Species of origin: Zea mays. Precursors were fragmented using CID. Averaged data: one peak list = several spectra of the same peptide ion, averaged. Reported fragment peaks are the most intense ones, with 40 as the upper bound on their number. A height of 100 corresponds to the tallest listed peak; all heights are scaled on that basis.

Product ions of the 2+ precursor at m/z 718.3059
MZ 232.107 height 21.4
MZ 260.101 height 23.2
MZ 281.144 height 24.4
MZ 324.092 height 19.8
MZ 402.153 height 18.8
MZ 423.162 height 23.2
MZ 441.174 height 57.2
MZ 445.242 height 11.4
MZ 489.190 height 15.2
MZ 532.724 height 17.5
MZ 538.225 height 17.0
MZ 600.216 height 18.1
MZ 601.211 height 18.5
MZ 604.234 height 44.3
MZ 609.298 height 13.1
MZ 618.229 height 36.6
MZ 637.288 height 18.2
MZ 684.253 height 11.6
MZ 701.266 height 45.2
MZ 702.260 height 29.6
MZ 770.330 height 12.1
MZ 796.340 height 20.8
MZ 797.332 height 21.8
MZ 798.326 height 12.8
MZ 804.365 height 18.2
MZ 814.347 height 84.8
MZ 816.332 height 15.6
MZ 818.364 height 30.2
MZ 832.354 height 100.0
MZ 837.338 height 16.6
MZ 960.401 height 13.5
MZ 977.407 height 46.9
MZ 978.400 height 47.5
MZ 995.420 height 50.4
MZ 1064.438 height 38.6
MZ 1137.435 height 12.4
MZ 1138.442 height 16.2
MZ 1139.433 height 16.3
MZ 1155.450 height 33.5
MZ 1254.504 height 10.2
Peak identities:
281.144 y2 +VY
441.174 y3 +C[+57.0215]
604.234 y4 +Y
818.364 y6 +TL
402.153 b4
489.190 b5 +S
618.229 b6 +E
832.354 b8 +TL
995.420 b9 +Y
1155.450 b10 +C[+57.0215]
1254.504 b11 +V
423.162 y3-H2O
600.216 b6-H2O
601.211 b6-NH3
701.266 b7-H2O
702.260 b7-NH3
814.347 b8-H2O
977.407 b9-H2O
978.400 b9-NH3
1137.435 b10-H2O
804.365 a8
232.107 internal C[+57.0215]V-CO
260.101 internal C[+57.0215]V
324.092 internal YC[+57.0215]
538.225 internal TLYC[+57.0215]
1138.442 b10-H2O isotope
1139.433 b10-H2O 2nd isotope
Best hit: GTNESETLYC[+57.0215]VY
Confidence: 0.99
Runners-up: none
Calculated monoisotopic mass: 1434.5973 Da | Organism: Zea mays